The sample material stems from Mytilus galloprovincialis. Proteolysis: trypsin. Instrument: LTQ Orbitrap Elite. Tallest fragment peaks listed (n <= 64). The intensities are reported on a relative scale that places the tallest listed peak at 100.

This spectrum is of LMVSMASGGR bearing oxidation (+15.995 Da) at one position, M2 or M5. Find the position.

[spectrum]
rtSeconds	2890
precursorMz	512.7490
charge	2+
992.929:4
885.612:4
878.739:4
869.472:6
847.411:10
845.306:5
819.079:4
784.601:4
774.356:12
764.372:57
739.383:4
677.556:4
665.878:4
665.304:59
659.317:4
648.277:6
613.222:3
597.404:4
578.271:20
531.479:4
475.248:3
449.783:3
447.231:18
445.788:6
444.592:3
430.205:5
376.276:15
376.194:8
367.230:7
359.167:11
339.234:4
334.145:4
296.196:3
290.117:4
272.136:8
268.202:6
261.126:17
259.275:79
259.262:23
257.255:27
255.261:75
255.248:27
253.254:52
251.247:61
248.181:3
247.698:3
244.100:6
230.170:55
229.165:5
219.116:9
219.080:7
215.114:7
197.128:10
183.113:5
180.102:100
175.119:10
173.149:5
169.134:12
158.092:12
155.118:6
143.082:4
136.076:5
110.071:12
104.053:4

The position is M2, as in LM(ox)VSMASGGR. b(2) at 261.126, y(7) at 665.304 and y(8) at 764.372 can be explained by M2 but not by M5.

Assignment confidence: confident
Explained peaks: 104.053: immonium M, 158.092: y(1)-NH3, 175.119: y(1), 197.128: b(2)-CH4SO, 215.114: y(2)-NH3, 261.126: b(2), 272.136: y(3)-NH3, 290.117: SMA internal, 296.196: b(3)-CH4SO, 334.145: M(ox)VS internal, 359.167: y(4)-NH3, 376.194: y(4), 430.205: y(5)-NH3, 447.231: b(4), 578.271: b(5), 648.277: y(7)-NH3, 665.304: y(7), 764.372: y(8), 847.411: y(9)-CH4SO